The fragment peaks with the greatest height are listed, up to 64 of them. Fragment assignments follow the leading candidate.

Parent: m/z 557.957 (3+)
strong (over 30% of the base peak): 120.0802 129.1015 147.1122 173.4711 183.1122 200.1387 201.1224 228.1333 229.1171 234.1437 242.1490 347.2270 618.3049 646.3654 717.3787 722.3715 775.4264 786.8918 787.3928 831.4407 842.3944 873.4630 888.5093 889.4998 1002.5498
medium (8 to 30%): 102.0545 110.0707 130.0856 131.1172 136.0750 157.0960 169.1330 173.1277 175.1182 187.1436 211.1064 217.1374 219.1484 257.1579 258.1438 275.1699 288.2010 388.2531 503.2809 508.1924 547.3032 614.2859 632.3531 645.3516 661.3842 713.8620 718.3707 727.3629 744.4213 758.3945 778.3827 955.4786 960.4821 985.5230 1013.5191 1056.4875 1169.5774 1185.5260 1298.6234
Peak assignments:
* 147.11 = y1+ +K
* 275.17 = y2+ +Q
* 388.25 = y3+ +L
* 503.28 = y4+ +D
* 618.30 = y5+ +D
* 717.38 = y6+ +V
* 722.37 = y12++
* 786.89 = y13++ +E
* 229.12 = b2+ +VE
* 842.39 = b7+
* 955.48 = b8+ +L
* 1169.58 = b10+ +VD
* 129.10 = y1-H2O+
* 130.09 = y1-NH3+
* 257.16 = y2-H2O+
* 258.14 = y2-NH3+
* 713.86 = y12-NH3++
* 778.38 = y13-NH3++
* 211.11 = b2-H2O+
* 201.12 = a2+
* 102.05 = immonium E
* 787.39 = y13++ iso1
Match: VEVERDNLVDDLQK
Posterior probability: 0.99
Monoisotopic mass: 1670.8475 Da
Intensity explained: 41%
Cleavages seen: 9 of 13
Neutral mass: 1670.849 Da
Stretches of unproven order: V3-N7
Probably mixed in: LNLNNTVLSK/2 at m/z 558.32, with b2+ 228.13, y2+ 234.14, y3+ 347.23, y6+ 661.38, y7+ 775.43, y8+ 888.51, y9+ 1002.55

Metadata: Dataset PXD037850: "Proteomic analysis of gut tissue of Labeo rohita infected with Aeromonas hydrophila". Sample species: Labeo rohita. Conditions of this sample: material: intestine tissue; treatment: vehicle (PBS injection); time: 48 hours post infection. Digested with trypsin. Instrument used: Orbitrap Fusion. Fragmentation used: HCD.